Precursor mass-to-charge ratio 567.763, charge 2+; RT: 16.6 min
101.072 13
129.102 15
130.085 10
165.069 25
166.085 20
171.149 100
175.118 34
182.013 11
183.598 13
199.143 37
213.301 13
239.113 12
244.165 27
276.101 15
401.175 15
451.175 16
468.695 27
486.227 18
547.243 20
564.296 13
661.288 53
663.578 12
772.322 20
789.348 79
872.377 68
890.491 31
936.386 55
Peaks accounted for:
m/z 101.072: immonium Q
m/z 171.149: a(2)
m/z 175.118: y(1)
m/z 199.143: b(2)
m/z 276.101: int(M[Oxidation]Q)
m/z 401.175: y(3)-NH3
m/z 468.695: y(7) 2+
m/z 547.243: y(4)
m/z 661.288: y(5)
m/z 772.322: y(6)-NH3
m/z 789.348: y(6)
m/z 936.386: y(7)
Candidate peptides: {"VVM[Oxidation]QNENER": "99%"}
Bonds covered: 5 of 8; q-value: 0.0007; Source protein: Unconventional myosin-If (Myo1f, P70248); Neutral mass: 1133.511 Da; Residues the ladder does not order: E6-E8

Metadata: Sample organism: Mus musculus. Recorded for this sample: genotype: wild type; material: spleen; extract: integral membrane fraction (carbonate-extracted); time: adult. Digestion: trypsin.